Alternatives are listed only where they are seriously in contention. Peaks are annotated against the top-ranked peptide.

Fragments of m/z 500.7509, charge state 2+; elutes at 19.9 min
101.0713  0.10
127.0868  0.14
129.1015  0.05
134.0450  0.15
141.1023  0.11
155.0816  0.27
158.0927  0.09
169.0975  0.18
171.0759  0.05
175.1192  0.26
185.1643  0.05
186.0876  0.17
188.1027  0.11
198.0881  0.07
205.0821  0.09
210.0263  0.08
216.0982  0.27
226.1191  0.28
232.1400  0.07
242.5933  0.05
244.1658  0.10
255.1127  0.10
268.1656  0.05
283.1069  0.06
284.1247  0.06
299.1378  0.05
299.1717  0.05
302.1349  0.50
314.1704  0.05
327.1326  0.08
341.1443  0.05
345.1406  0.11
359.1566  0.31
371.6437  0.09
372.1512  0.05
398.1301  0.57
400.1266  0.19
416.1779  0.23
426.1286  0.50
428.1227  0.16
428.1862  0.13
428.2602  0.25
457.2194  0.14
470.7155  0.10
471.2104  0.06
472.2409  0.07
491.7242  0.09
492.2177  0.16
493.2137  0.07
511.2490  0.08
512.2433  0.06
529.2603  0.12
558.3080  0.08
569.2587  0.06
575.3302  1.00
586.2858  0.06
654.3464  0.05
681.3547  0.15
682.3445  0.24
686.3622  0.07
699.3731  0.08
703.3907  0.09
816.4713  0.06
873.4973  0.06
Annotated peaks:
  134.05 y1 +D
  205.08 y2 +A
  302.13 y3 +P
  359.16 y4 +G
  472.24 y5 +L
  216.10 b2 +NT
  345.14 b3 +E
  416.18 b4 +A
  529.26 b5 +L
  699.37 b7 +LG
  284.12 y3-H2O
  341.14 y4-H2O
  198.09 b2-H2O
  327.13 b3-H2O
  511.25 b5-H2O
  681.35 b7-H2O
  682.34 b7-NH3
  188.10 a2
  226.12 internal GPA
  268.17 internal LGP
  314.17 internal EAL
Peptide matches: {"NTEALLGPAD": 0.99}
Chemical formula: C42H69N11O17; Monoisotopic mass: 999.4873 Da; Precursor error: -0.0 ppm; Matched intensity: 34%; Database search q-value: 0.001; Source protein: IQ domain-containing protein N (IQCN, Q9H0B3); Protein positions: 1158-1167; Peptide ends: one end was not made by the enzyme

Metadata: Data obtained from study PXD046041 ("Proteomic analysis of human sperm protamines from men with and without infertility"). Organism of origin: Homo sapiens. Recorded for this sample: material: sperm; extract: acid-extracted protamines, gel bands of protamine 1 and 2. Enzyme: trypsin. MS/MS acquired on Orbitrap Fusion Lumos.